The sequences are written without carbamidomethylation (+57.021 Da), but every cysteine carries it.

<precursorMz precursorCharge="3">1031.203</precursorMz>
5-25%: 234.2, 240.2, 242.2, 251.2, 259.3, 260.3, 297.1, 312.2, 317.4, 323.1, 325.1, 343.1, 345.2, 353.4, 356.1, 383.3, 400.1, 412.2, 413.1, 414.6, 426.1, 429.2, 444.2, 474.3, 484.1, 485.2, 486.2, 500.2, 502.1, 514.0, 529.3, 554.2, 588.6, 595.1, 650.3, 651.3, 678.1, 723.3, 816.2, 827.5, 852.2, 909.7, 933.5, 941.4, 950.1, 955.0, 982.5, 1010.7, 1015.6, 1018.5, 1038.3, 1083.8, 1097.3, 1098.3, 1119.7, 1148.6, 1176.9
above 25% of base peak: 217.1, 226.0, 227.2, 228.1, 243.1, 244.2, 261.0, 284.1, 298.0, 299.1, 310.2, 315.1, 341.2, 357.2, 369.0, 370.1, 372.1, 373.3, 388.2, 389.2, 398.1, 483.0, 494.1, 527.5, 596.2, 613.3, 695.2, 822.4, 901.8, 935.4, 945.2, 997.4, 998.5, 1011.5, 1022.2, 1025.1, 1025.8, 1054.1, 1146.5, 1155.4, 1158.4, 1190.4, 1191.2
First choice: QDAANLVASDAFWKEPEYAVLRDELLK - 0.90
Formula: C140H215N35O44 | Monoisotopic mass: 3090.5662 Da | Share of listed intensity explained: 19% | Cleavages seen: 10 of 26 | From protein: ATP-dependent DNA helicase RecG (recG, O34942) | Protein's organism: Bacillus subtilis
Peak annotations:
- 244.2: b2
- 260.3: y2
- 297.1: b3-H2O
- 315.1: b3
- 373.3: y3
- 500.2: b5
- 613.3: b6
- 695.2: b13++
- 852.2: y14++
- 945.2: y15++
- 1018.5: b18++ or y16++
- 1054.1: y17++ or b19++
- 1155.4: y19++
- 1190.4: y20++

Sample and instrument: Taxonomy: Bacillus subtilis subsp. subtilis NCIB 3610 = ATCC 6051 = DSM 10. Sample conditions: strain: NCIB 3610; material: pellicle biofilm cells; time: 32 h. The digest was prepared with trypsin. Spectra were acquired by HCD fragmentation. Low-resolution MS/MS; allow 0.5 m/z on fragment masses.